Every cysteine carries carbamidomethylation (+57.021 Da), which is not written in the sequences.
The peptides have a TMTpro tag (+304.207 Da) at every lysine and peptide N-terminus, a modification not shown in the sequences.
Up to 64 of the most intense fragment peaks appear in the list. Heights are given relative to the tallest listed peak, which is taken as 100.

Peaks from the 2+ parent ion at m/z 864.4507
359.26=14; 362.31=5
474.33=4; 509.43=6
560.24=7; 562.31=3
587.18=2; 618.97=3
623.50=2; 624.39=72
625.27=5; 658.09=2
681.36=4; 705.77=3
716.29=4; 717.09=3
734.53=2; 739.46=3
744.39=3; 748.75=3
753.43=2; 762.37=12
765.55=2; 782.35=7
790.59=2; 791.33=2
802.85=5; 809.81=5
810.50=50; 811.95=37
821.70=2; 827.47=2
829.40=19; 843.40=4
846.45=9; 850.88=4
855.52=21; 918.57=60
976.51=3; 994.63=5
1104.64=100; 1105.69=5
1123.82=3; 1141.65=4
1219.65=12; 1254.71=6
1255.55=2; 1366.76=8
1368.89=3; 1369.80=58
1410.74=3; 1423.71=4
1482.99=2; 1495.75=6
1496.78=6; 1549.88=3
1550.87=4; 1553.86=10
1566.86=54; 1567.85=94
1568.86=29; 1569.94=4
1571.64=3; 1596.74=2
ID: GFDGEPSFIDLAR (confidence 50%); alternatively GFDGEPSFLDLAR (confidence 50%)
Precursor neutral mass: 1726.887 Da
Peak identities under the best match:
  359.26 y_3
  362.31 b_1
  474.33 y_4
  509.43 b_2
  624.39 b_3
  625.27 b_3 isotope
  681.36 b_4
  734.53 y_6
  810.50 b_5
  855.52 p-H2O++
  918.57 y_8
  976.51 b_7-H2O
  994.63 b_7
  1104.64 y_10
  1105.69 y_10 isotope
  1141.65 b_8
  1219.65 y_11
  1254.71 b_9
  1255.55 b_9 isotope
  1366.76 y_12
  1369.80 b_10
  1553.86 b_12

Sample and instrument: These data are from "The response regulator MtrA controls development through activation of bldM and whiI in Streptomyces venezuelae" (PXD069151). The sample was prepared from Streptomyces venezuelae. The study asks how the response regulator MtrA controls development in Streptomyces venezuelae, whose deletion mutant is bald on R2YE but sporulates on MYM agar. Wild-type and mtrA deletion strains were grown on MYM or R2YE (without glucose) agar and compared by TMT-multiplexed proteomics. Mycelium from 5-day agar colonies lysed (SDS, French press, boiling), methanol/chloroform precipitated, trypsin digested, TMT16plex (12 channels) labelled, pooled, high-pH reversed-phase fractionated, analysed on Orbitrap Eclipse with RTS. Experimental condition: strain: NRRL B-65442; material: mycelium from agar colonies; time: 5 days; mixed channels: wild type and mtrA deletion, each on MYM agar and R2YE agar; genome: NZ_CP018074.1. The protease here was trypsin. Precursors were fragmented using CID; instrument: Orbitrap Eclipse. MS2 resolution: low (0.5 m/z tolerance).